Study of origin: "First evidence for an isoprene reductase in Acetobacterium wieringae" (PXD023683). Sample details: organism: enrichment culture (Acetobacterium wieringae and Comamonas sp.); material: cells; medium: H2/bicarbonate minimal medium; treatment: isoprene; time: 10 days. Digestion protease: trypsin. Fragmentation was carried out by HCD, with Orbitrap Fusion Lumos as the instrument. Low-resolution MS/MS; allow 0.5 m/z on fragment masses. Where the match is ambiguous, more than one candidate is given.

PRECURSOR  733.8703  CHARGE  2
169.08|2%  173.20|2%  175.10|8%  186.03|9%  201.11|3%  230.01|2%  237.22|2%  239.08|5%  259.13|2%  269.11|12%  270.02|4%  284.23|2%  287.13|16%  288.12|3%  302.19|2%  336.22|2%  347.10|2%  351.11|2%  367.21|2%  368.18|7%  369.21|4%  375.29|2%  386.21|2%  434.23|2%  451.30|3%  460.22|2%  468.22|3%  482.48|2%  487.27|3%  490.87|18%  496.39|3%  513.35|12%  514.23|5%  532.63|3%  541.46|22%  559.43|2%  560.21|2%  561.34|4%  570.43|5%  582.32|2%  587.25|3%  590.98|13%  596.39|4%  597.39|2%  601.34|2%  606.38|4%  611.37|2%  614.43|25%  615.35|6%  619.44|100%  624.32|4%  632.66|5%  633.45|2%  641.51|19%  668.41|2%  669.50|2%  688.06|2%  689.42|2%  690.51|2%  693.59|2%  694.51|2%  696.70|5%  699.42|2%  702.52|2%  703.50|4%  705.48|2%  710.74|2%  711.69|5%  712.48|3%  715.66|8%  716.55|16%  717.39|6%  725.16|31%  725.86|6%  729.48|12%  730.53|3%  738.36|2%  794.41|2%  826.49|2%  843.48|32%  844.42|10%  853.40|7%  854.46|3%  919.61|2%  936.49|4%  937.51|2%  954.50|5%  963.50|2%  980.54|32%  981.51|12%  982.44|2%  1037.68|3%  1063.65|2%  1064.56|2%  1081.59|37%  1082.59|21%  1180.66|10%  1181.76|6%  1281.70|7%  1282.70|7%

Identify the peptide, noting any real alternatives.
GQTVTHNDTPQIR (99%)

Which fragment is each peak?
169.08 b2-NH3
175.10 y1
186.03 b2
269.11 b3-H2O
287.13 b3
368.18 b4-H2O
386.21 b4
487.27 b5
490.87 y8^2
496.39 y4-NH3
513.35 y4
514.23 y4 13C
541.46 y9^2
590.98 y10^2
606.38 b6-H2O
614.43 y5
615.35 y5 13C
624.32 b6
641.51 y11^2
725.16 p-H2O^2
729.48 y6
730.53 y6 13C
738.36 b7
826.49 y7-NH3
843.48 y7
844.42 y7 13C
853.40 b8
854.46 b8 13C
936.49 b9-H2O
954.50 b9
980.54 y8
981.51 y8 13C
1064.56 y9-NH3
1081.59 y9
1082.59 y9 13C
1180.66 y10
1181.76 y10 13C
1281.70 y11
1282.70 y11 13C